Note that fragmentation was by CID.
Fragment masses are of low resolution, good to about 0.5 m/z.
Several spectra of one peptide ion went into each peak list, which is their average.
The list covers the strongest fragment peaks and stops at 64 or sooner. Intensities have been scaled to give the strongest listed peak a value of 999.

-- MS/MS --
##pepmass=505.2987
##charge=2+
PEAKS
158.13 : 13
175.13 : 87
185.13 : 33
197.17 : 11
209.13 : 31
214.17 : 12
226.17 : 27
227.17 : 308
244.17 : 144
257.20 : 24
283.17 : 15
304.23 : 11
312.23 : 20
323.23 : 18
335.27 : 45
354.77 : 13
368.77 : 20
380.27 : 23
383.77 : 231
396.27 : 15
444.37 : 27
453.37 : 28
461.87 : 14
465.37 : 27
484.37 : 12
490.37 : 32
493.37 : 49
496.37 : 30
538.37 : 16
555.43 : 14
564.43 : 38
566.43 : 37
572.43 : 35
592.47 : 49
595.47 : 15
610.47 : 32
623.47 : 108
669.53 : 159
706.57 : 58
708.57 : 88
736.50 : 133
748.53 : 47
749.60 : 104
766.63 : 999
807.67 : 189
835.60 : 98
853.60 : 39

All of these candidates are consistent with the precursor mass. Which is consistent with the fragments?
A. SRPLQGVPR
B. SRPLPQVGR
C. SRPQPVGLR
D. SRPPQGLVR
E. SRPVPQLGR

D. Number of matched b and y ions: 10 for A, 9 for B, 11 for C, 16 for D and 8 for E.

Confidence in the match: very strong, 99%
Labelled peaks: 175.13: y1 | 226.17: b2-H2O | 227.17: b2-NH3 | 244.17: b2 | 257.20: y2-NH3 | 335.27: y6(2+) | 383.77: y7(2+) | 444.37: y4 | 496.37: precursor-H2O(2+) | 566.43: b5 | 572.43: y5 | 623.47: b6 | 669.53: y6 | 708.57: a7 | 736.50: b7 | 748.53: y7-H2O | 749.60: y7-NH3 | 766.63: y7 | 807.67: a8 | 835.60: b8